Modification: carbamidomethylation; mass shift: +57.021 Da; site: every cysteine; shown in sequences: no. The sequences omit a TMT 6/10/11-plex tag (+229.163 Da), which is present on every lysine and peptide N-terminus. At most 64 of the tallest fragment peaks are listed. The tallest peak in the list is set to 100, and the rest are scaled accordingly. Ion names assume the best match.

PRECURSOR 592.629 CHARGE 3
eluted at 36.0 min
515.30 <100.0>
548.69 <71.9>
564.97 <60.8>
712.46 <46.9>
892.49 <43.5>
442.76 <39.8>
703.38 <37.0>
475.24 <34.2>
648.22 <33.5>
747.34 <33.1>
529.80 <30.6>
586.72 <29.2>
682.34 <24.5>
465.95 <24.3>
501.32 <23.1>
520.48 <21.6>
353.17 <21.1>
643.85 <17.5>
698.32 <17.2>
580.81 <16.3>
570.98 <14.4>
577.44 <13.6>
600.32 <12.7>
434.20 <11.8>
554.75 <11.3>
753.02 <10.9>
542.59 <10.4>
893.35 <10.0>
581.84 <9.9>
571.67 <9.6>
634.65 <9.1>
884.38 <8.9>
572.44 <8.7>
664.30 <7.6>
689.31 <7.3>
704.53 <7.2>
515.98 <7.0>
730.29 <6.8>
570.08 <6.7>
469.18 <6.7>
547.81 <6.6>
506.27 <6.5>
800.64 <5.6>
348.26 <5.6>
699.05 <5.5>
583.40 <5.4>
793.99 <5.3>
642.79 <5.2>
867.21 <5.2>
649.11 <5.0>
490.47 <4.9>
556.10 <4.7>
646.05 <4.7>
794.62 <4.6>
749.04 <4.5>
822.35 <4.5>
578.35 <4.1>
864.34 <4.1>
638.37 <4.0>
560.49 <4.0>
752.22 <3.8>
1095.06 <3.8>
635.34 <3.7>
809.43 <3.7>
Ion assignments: 353.17 (y3), 648.22 (y6), 747.34 (y7), 884.38 (y8), 442.76 (y8++), 547.81 (y10++), 682.34 (b4), 892.49 (b6), 515.30 (b7++), 564.97 (b8++), 600.32 (b9++), 643.85 (b10++), 712.46 (b11++), 475.24 (b11+++), 793.99 (b12++), 529.80 (b12+++), 822.35 (b13++), 548.69 (b13+++), 730.29 (y7-NH3), 664.30 (b4-H2O), 506.27 (b7-H2O++), 703.38 (b11-H2O++), 586.72 (parent-H2O+++), 649.11 (y6 isotope), 893.35 (b6 isotope)
Best match: MGYTPLHVASHYGN
Confidence: very strong
PTMs: only the fixed ones; Formula: C77[13C]4H119N20[15N]O22S; Calculated mass: 1774.8664 Da; Share of listed intensity explained: 68%; Backbone bonds with an ion: 9 of 13; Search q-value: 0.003

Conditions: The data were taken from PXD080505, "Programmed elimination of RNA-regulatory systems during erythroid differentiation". Organisms in this study: Homo sapiens and Mus musculus. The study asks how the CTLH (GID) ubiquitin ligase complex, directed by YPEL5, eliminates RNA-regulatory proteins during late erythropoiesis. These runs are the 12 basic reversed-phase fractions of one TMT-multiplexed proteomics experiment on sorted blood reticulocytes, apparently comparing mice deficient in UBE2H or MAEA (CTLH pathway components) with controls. The sample: material: sorted blood reticulocytes; method: TMT multiplexed, SPS-MS3 with FAIMS; fraction: BPRP fraction 12. Protease: trypsin. Dissociation method: CID. Fragment masses are of low resolution, good to about 0.5 m/z.